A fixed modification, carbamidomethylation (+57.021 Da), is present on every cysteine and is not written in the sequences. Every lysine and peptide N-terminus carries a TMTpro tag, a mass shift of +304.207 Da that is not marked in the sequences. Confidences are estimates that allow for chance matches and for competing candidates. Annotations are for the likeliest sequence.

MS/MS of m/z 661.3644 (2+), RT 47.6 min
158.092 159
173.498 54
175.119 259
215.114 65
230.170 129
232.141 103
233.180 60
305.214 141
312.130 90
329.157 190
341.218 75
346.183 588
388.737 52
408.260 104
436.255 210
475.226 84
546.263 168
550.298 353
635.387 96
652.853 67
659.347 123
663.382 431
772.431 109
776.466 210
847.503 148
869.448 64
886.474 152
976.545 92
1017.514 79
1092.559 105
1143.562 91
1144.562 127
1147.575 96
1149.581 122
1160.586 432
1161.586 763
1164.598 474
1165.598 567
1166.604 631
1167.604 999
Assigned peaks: 175.119 (y1 +R), 232.141 (y2 +G), 346.183 (y3 +N), 475.226 (y4 +E), 546.263 (y5 +A), 659.347 (y6 +L), 772.431 (y7 +L), 886.474 (y8 +N), 436.255 (b1 +M), 550.298 (b2 +N), 663.382 (b3 +L), 776.466 (b4 +L), 847.503 (b5 +A), 976.545 (b6 +E), 158.092 (y1-17), 215.114 (y2-17), 329.157 (y3-17), 869.448 (y8-17), 408.260 (a1), 635.387 (a3), 652.853 (parent-17^2+), 341.218 (internal-NLL), 305.214 (tag ion)
Shortlist:
1) MNLLAENGR (prob. 0.99)
Mods: only the fixed ones
Chemical formula: C49[13C]7H97N15[15N]2O17S
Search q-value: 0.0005
Neutral mass: 1320.714 Da
Residues whose order the peaks leave open: none

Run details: Taxon: Rattus norvegicus. The proteins underwent trypsin digestion. Precursors were fragmented using HCD; instrument: Orbitrap Fusion.